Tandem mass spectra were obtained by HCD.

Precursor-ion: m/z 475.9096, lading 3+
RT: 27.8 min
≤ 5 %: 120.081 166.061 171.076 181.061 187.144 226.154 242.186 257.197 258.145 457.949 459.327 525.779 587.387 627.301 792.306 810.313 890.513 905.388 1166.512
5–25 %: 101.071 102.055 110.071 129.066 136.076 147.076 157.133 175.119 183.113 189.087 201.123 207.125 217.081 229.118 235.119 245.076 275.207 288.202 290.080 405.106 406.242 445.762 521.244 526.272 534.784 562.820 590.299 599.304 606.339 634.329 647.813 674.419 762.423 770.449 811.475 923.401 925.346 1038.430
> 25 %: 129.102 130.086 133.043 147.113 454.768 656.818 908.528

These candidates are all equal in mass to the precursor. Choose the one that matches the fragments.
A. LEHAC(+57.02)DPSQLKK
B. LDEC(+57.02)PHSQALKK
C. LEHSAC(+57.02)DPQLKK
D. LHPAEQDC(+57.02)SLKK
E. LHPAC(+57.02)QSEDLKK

Answer B: LDEC(+57.02)PHSQALKK. Matched ions (b and y): 4 for A, 14 for B, 4 for C, 4 for D and 5 for E.

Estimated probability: 0.99
Peak labels: 101.071 imm. Q; 102.055 imm. E; 110.071 imm. H; 129.102 y1-H2O; 130.086 y1-NH3; 133.043 imm. C(cam); 147.113 y1; 201.123 a2; 207.125 int(PH-CO); 217.081 int(DE-CO); 229.118 b2; 235.119 int(PH); 242.186 int(LK); 245.076 int(DE); 257.197 y2-H2O; 275.207 y2; 290.080 int(EC(+57.02)); 405.106 int(DEC(+57.02)); 406.242 y7^2+; 445.762 y8-H2O^2+; 454.768 y8^2+; 459.327 y4; 521.244 int(PHSQA); 525.779 y9-H2O^2+; 526.272 y9-NH3^2+; 534.784 y9^2+; 587.387 y5; 590.299 y10-H2O^2+; 599.304 y10^2+; 634.329 int(PHSQAL); 647.813 y11-H2O^2+; 656.818 y11^2+; 674.419 y6; 811.475 y7; 890.513 y8-H2O; 908.528 y8; 1038.430 b9